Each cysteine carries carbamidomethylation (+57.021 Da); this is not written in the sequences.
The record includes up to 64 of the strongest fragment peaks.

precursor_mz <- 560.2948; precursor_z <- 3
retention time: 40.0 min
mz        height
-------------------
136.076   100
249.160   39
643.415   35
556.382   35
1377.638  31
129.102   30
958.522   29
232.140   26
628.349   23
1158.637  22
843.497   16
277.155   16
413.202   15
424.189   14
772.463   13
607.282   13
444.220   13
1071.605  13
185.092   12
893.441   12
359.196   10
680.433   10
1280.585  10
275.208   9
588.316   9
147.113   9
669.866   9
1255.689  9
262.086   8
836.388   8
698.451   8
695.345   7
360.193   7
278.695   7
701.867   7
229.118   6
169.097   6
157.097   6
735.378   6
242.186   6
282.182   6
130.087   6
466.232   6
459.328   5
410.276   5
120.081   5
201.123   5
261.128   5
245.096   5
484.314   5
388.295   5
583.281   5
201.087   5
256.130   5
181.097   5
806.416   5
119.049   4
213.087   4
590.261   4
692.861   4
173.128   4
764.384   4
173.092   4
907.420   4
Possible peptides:
#1 YLM(+15.99)PSLDAESPALKK - 99%
PTMs: oxidation on M3
Formula: C75H123N17O24S
Calculated monoisotopic mass: 1677.8648 Da
Precursor error: -1.3 ppm
Explained intensity: 73%
Cleavages seen: 13 of 14
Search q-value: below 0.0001
Protein: GPN-loop GTPase 2 (SMACR_04765, A0A8S9A4F8)
Taxon: Sordaria macrospora
Precursor neutral mass: 1677.863 Da
Explained peaks: y1-H2O = 129.102 | y1-NH3 = 130.087 | imm. Y = 136.076 | y1 = 147.113 | int. PS-CO = 157.097 | int. PA = 169.097 | int. AE-CO = 173.092 | int. SL-CO = 173.128 | int. PS = 185.092 | int. AE = 201.087 | int. SL = 201.123 | int. LD = 229.118 | int. M(+15.99)P = 245.096 | a2 = 249.160 | int. SPA = 256.130 | int. LM(+15.99) = 261.128 | y2 = 275.208 | b2 = 277.155 | y5 2+ = 278.695 | int. PAL = 282.182 | b3-CH4SO = 360.193 | y3 = 388.295 | int. PALK = 410.276 | int. PSLD = 413.202 | b3 = 424.189 | y4 = 459.328 | y5 = 556.382 | b5-H2O = 590.261 | y12 2+ = 628.349 | y6 = 643.415 | y13-CH4SO 2+ = 669.866 | y13-H2O 2+ = 692.861 | y13 2+ = 701.867 | y7 = 772.463 | b7 = 836.388 | y8 = 843.497 | b8 = 907.420 | y9 = 958.522 | y10 = 1071.605 | y11 = 1158.637 | y12 = 1255.689
Likely also present: KLEIITYPDGSQSAKYPDGR, charge 4, m/z 560.29; its peaks: y2 = 232.140 | b2 = 242.186 | y4 = 444.220 | b4 = 484.314 | y5 = 607.282 | y6 = 735.378 | y7 = 806.416 | y12 = 1280.585 | y13 = 1377.638

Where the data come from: Biological source: Sordaria macrospora. Sample conditions: strain: R19027 (wild type); genotype: wild type; genome: PRJNA391581; material: mycelium; time: 7 days; medium: BMM liquid medium; method: trypsin digestion, pH 8. Proteolysis: trypsin.